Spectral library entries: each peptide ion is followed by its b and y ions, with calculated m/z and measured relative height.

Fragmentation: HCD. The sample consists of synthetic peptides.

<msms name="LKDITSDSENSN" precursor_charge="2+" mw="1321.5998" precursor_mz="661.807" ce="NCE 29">
<mz_array>133.061 220.093 242.186 334.136 357.213 470.297 571.345 658.377 773.404 989.479 1103.521 1190.554</mz_array>
<intensity_array>100 80 26 39 35 44 29 21 37 33 35 27</intensity_array>
<ann>"y1" "y2" "b2" "y3" "b3" "b4" "b5" "b6" "b7" "b9" "b10" "b11"</ann>
</msms>

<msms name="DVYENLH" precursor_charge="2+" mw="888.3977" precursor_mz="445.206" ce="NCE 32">
<mz_array>156.077 215.103 269.161 338.158 383.204 512.246 675.310</mz_array>
<intensity_array>100 19 24 6 22 30 58</intensity_array>
<ann>"y1" "b2" "y2" "y5^2+" "y3" "y4" "y5"</ann>
</msms>

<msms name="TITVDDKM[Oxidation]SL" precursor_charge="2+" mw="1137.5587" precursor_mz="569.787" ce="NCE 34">
<mz_array>132.102 215.139 219.134 316.187 366.169 494.264 609.291 724.318 823.387 924.434</mz_array>
<intensity_array>7 100 8 22 14 17 24 50 17 60</intensity_array>
<ann>"y1" "b2" "y2" "b3" "y3" "y4" "y5" "y6" "y7" "y8"</ann>
</msms>

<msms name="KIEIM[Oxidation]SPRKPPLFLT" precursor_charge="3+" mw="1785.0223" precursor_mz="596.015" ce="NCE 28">
<mz_array>120.066 233.150 242.186 550.318 703.913 708.408 772.929 777.447 829.471 833.989</mz_array>
<intensity_array>17 21 12 12 29 12 100 54 87 17</intensity_array>
<ann>"y1" "y2" "b2" "b9^2+" "b12^2+" "y12^2+" "y13^2+" "b13^2+" "y14^2+" "b14^2+"</ann>
</msms>

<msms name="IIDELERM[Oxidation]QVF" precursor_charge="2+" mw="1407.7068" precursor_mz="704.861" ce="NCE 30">
<mz_array>166.086 227.175 265.155 342.202 471.245 508.758 572.787 584.329 622.321 696.350 713.372 825.392 869.473 938.476 1016.508 1067.519 1144.567 1182.546 1243.635 1295.630</mz_array>
<intensity_array>28 88 20 32 37 17 25 9 13 25 3 32 16 19 22 18 48 100 8 9</intensity_array>
<ann>"y1" "b2" "y2" "b3" "b4" "b8^2+" "b9^2+" "b5" "b10^2+" "y5" "b6" "y6" "b7" "y7" "b8" "y8" "b9" "y9" "b10" "y10"</ann>
</msms>

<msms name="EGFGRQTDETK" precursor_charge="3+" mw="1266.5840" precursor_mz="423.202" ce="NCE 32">
<mz_array>147.113 187.071 248.160 377.203 439.222 467.733 492.230 541.267 569.778 593.278 721.336 891.396</mz_array>
<intensity_array>34 2 71 15 10 100 19 20 13 11 2 5</intensity_array>
<ann>"y1" "b2" "y2" "y3" "y7^2+" "y8^2+" "y4" "y9^2+" "y10^2+" "y5" "y6" "b8"</ann>
</msms>